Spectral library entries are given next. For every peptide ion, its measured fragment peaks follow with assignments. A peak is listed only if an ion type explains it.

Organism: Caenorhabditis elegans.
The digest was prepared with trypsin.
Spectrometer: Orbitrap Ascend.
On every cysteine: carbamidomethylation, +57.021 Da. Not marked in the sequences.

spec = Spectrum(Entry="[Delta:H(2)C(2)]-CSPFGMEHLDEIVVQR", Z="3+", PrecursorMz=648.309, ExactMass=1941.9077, productMz=[110.071,120.081,159.058,175.119,246.091,256.075,274.085,302.150,303.178,402.246,486.689,501.315,543.231,554.809,557.284,562.232,614.397,642.307,699.290,713.361,743.441,786.896,826.414,835.421,858.467,878.936,971.551,1108.612,1237.655,1425.718], intensity=[9,21,3,8,25,4,23,3,3,7,9,10,3,6,12,5,7,4,5,16,10,15,5,100,27,3,18,9,4,3], annotation=["imm(H)","imm(F)","a1","y1","a2","b2-H2O","b2","int(PFG)","y2","y3","b8++","y4","b9++","y9++","y14+++","int(PFGME)","y5","parent-H2O+++","int(PFGMEH)","y12++","y6","y13++","y14-H2O++","y14++","y7","y15++","y8","y9","y10","y12"])
Match probability: 0.90